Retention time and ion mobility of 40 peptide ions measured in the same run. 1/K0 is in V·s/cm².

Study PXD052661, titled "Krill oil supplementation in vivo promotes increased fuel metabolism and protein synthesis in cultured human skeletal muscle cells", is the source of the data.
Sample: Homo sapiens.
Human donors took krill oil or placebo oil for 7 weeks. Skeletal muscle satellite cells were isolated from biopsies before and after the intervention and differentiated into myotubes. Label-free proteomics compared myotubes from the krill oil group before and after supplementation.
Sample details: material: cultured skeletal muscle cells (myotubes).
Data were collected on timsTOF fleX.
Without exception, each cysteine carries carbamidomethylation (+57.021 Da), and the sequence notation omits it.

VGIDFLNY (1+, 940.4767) RT 48.1 min; 1/K0 = 1.271
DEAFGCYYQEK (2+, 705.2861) RT 20.7 min; 1/K0 = 0.894
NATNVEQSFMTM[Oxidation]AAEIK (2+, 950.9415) RT 38.4 min; 1/K0 = 1.030
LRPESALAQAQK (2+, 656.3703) RT 12.3 min; 1/K0 = 0.904
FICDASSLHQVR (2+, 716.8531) RT 17.1 min; 1/K0 = 0.936
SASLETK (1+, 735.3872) RT 7.8 min; 1/K0 = 1.126
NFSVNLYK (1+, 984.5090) RT 24.2 min; 1/K0 = 1.275
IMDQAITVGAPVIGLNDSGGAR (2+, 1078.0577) RT 39.8 min; 1/K0 = 1.094
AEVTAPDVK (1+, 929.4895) RT 12.2 min; 1/K0 = 1.263
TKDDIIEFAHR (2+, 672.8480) RT 16.8 min; 1/K0 = 0.881
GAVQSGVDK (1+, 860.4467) RT 2.5 min; 1/K0 = 1.218
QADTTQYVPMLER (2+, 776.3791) RT 28.0 min; 1/K0 = 0.932
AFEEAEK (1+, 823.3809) RT 7.7 min; 1/K0 = 1.194
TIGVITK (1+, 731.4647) RT 13.4 min; 1/K0 = 1.125
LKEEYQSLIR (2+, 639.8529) RT 18.2 min; 1/K0 = 0.875
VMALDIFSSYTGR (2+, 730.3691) RT 45.2 min; 1/K0 = 0.910
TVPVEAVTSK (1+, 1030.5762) RT 14.5 min; 1/K0 = 1.270
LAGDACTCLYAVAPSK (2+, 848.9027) RT 25.4 min; 1/K0 = 0.970
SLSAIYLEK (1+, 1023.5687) RT 24.2 min; 1/K0 = 1.274
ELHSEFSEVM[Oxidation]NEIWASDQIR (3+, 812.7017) RT 38.8 min; 1/K0 = 0.863
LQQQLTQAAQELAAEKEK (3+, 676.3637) RT 25.6 min; 1/K0 = 0.878
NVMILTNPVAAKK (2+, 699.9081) RT 23.1 min; 1/K0 = 0.938
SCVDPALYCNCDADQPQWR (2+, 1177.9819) RT 27.7 min; 1/K0 = 1.113
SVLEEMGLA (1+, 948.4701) RT 40.6 min; 1/K0 = 1.266
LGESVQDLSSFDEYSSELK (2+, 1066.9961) RT 38.3 min; 1/K0 = 1.079
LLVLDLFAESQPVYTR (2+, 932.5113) RT 55.8 min; 1/K0 = 1.021
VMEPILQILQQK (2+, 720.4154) RT 46.5 min; 1/K0 = 0.926
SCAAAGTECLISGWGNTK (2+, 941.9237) RT 29.7 min; 1/K0 = 1.009
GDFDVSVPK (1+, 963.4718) RT 22.4 min; 1/K0 = 1.271
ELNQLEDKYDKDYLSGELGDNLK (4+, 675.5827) RT 30.9 min; 1/K0 = 0.862
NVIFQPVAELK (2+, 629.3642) RT 33.5 min; 1/K0 = 0.881
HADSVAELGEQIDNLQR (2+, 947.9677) RT 28.7 min; 1/K0 = 1.025
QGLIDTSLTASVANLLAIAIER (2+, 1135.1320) RT 65.4 min; 1/K0 = 1.173
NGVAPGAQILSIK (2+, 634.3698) RT 29.1 min; 1/K0 = 0.875
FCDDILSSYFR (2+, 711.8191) RT 42.4 min; 1/K0 = 0.900
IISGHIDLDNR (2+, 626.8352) RT 17.6 min; 1/K0 = 0.877
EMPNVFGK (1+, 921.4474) RT 23.2 min; 1/K0 = 1.265
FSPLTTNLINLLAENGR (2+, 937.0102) RT 55.4 min; 1/K0 = 1.043
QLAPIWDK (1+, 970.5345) RT 25.4 min; 1/K0 = 1.267
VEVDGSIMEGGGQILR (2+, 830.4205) RT 32.5 min; 1/K0 = 0.948